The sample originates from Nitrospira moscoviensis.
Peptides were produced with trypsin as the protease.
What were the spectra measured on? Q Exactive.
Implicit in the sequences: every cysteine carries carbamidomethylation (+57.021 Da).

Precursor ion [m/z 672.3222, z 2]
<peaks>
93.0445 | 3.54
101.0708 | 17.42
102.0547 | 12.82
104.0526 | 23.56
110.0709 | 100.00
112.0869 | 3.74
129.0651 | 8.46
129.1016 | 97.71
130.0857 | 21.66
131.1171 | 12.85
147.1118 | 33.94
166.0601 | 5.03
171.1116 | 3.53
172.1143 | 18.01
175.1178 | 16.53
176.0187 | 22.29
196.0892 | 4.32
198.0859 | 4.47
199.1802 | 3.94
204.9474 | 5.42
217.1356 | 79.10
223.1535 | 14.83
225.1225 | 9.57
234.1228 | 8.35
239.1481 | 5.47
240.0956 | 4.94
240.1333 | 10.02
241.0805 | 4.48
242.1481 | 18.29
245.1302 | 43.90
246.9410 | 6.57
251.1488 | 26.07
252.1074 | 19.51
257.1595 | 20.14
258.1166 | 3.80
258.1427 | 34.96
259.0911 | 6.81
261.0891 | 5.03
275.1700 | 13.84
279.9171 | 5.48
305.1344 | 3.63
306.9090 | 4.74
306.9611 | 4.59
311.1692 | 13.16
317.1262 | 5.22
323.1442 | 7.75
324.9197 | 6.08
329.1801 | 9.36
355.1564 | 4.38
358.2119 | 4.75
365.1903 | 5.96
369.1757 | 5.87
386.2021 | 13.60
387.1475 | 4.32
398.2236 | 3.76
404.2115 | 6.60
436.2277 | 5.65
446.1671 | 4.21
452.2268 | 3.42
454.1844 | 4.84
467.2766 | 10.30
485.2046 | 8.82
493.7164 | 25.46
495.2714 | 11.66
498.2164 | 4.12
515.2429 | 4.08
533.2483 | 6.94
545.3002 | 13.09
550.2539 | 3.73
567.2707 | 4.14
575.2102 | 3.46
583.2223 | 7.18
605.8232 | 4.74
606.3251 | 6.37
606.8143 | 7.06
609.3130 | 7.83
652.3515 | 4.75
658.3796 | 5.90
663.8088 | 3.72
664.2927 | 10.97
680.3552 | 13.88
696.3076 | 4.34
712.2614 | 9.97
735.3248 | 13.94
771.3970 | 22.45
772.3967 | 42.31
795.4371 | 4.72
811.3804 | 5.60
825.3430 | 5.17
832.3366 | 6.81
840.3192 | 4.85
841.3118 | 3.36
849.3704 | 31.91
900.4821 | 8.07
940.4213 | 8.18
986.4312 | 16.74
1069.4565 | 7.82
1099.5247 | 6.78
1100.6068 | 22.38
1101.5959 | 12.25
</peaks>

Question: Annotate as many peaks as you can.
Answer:
- 147.11: y1
- 275.17: y2
- 404.21: y3
- 533.25: y4
- 664.29: y5
- 735.32: y6
- 849.37: y7
- 986.43: y8
- 493.72: y8++
- 1099.52: y9
- 550.25: y9++
- 606.81: y10++
- 245.13: b2
- 358.21: b3
- 495.27: b4
- 609.31: b5
- 680.36: b6
- 811.38: b7
- 940.42: b8
- 1069.46: b9
- 129.10: y1-H2O
- 130.09: y1-NH3
- 257.16: y2-H2O
- 258.14: y2-NH3
- 386.20: y3-H2O
- 515.24: y4-H2O
- 832.34: y7-NH3
- 485.20: y8-NH3++
- 217.14: a2
- 467.28: a4
- 652.35: a6
- 663.81: p-NH3++
- 223.15: internal LH-CO
- 241.08: internal EE-H2O
- 251.15: internal LH
- 252.11: internal HN
- 259.09: internal EE
- 261.09: internal ME
- 317.13: internal NAM
- 323.14: internal HNA
- 365.19: internal LHN
- 387.15: internal EEQ
- 436.23: internal LHNA
- 446.17: internal NAME
- 454.18: internal HNAM
- 101.07: immonium Q
- 102.05: immonium E
- 104.05: immonium M
- 110.07: immonium H

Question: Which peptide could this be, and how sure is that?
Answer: {"MLLHNAMEEQK": "99%"}